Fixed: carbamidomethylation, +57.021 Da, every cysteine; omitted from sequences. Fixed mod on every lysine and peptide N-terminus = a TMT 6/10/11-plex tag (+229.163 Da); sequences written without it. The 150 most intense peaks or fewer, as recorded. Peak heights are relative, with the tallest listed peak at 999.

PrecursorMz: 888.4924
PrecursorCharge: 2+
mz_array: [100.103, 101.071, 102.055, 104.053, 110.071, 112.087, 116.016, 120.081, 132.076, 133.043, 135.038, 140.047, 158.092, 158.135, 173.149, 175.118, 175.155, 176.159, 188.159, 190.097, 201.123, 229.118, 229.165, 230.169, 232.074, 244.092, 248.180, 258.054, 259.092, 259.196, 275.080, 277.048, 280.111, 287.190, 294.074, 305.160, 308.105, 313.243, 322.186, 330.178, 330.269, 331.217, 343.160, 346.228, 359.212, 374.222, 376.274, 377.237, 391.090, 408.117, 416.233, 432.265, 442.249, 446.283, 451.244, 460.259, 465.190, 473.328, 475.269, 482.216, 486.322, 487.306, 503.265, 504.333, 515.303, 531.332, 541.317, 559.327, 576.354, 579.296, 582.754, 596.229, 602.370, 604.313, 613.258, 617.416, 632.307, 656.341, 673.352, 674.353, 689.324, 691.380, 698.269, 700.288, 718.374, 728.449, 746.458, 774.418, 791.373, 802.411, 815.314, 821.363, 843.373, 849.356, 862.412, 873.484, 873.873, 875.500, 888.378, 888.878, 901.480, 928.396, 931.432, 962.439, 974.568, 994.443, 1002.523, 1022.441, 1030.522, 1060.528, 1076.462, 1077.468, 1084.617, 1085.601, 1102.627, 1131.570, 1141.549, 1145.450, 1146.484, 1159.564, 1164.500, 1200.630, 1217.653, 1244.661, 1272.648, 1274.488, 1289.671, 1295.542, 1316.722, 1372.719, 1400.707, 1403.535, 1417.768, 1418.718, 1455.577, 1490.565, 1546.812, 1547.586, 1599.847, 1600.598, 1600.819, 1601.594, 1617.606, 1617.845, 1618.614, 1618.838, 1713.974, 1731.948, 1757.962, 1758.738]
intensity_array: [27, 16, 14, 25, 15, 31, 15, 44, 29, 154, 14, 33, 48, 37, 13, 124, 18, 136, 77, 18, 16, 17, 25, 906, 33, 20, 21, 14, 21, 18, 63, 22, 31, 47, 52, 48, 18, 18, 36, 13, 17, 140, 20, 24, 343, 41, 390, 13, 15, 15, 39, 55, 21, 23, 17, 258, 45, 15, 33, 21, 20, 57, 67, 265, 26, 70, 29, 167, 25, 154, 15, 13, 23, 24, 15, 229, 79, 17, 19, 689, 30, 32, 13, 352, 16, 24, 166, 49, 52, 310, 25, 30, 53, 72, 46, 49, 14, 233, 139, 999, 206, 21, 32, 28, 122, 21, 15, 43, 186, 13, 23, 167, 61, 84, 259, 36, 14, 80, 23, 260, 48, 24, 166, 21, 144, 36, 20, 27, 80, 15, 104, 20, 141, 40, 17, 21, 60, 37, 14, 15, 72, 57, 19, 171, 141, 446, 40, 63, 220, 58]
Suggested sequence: ETVDQVEELQK
Confidence: 99%
Theoretical neutral mass: 1774.9718 Da
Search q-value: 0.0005
Protein match: Dynein heavy chain, cytoplasmic (NEMVEDRAFT_v1g241316, A7RXA1)
Taxon: Nematostella vectensis
Neutral mass: 1774.970 Da
Peak identities:
- y(1), 376.274
- y(2), 504.333
- y(3), 617.416
- y(4), 746.458
- y(5), 875.500
- y(6), 974.568
- y(7), 1102.627
- y(8), 1217.653
- y(9), 1316.722
- y(10), 1417.768
- b(1), 359.212
- b(2), 460.259
- b(3), 559.327
- b(4), 674.353
- b(5), 802.411
- b(6), 901.480
- b(7), 1030.522
- b(8), 1159.564
- b(9), 1272.648
- b(10), 1400.707
- y(2)-18, 486.322
- y(2)-17, 487.306
- y(4)-18, 728.449
- y(7)-18, 1084.617
- y(7)-17, 1085.601
- y(8)-17, 1200.630
- b(2)-18, 442.249
- b(3)-18, 541.317
- b(4)-18, 656.341
- b(8)-18, 1141.549
- a(1), 331.217
- a(2), 432.265
- a(3), 531.332
- a(5), 774.418
- a(6), 873.484
- a(7), 1002.523
- a(8), 1131.570
- a(9), 1244.661
- a(10), 1372.719
- internal TV, 201.123
- internal VE, 229.118
- internal DQ, 244.092
- internal EE, 259.092
- internal VDQ, 343.160
- Q immonium, 101.071
- E immonium, 102.055
- intact tag, 230.169

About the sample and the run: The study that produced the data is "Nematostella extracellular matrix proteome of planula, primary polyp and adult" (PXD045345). Sample organism: Nematostella vectensis. The study defines the extracellular matrix proteome (matrisome) of the sea anemone Nematostella vectensis and how it changes across life stages. Decellularized mesoglea from planula larvae (3 dpf), primary polyps (10 dpf) and adults was analysed in biological triplicates by TMT9plex quantitative proteomics with high pH fractionation. The sample: material: decellularized mesoglea (extracellular matrix). Proteins were proteolysed with trypsin. MS instrument: Q Exactive.